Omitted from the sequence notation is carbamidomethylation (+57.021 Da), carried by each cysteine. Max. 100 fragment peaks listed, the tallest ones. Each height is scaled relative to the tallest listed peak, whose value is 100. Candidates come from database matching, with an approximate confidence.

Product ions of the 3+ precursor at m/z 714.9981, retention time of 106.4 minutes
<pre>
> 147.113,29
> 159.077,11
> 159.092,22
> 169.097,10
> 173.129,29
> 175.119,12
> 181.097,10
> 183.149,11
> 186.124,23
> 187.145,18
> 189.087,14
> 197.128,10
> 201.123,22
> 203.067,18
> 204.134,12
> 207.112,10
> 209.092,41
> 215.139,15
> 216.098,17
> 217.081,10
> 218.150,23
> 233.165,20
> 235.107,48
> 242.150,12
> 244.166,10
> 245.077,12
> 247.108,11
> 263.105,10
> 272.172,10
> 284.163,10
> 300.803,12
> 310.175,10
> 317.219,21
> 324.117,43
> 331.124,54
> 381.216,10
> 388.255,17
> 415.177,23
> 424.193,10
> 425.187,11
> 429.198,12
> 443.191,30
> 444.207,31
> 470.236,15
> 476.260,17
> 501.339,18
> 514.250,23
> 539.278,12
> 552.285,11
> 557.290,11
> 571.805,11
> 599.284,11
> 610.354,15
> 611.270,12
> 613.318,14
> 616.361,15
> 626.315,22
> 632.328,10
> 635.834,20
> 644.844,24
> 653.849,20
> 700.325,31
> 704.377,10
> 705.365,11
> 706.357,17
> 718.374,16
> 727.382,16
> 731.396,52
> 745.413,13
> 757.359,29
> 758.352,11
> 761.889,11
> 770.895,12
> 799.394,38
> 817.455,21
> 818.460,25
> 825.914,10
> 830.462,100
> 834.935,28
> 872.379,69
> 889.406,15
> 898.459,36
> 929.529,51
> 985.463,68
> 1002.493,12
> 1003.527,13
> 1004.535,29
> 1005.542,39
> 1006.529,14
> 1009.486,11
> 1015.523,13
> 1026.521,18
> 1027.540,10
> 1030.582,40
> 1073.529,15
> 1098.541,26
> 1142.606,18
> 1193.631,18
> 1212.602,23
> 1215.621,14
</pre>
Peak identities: 147.113 (y1) | 204.134 (y2) | 470.236 (y4) | 599.284 (y5) | 700.325 (y6) | 799.394 (y7) | 898.459 (y8) | 1026.521 (y9) | 1212.602 (y10) | 209.092 (b2) | 324.117 (b3) | 186.124 (y2-18) | 1009.486 (y9-17) | 181.097 (a2) | 159.092 (W immonium)
Likeliest peptide: (pyro)-QPDFSTSGQWQVVTEHEGK (prob. 99%)
Bond coverage: 11 of 18 | From protein: Flavin-containing monooxygenase 5 (Fmo5, Q8K4C0) | Protein positions: 117-135 | Protein's organism: Rattus norvegicus | Observed mass: 2141.972 Da | Stretches of unproven order: Q1-P2, F4-Q9, H16-E17
Another precursor seems to contribute: SDQLLDMSSAFSK (2+, m/z 714.84): 203.067 (b2) | 331.124 (b3) | 444.207 (b4) | 539.278 (y5) | 557.290 (b5) | 626.315 (y6) | 757.359 (y7) | 872.379 (y8) | 985.463 (y9)

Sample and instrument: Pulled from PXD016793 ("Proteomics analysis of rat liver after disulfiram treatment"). The sample is from Rattus norvegicus. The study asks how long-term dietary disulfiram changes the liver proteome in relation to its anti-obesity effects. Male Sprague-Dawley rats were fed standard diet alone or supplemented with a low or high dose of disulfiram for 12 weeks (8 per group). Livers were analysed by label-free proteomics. Sample conditions: strain: Sprague-Dawley; material: liver; treatment: none (standard diet alone); dose: 0 mg/kg body weight; medium: standard diet; time: 12 weeks. Cleavage enzyme: trypsin. Run on Q Exactive, fragmented with HCD.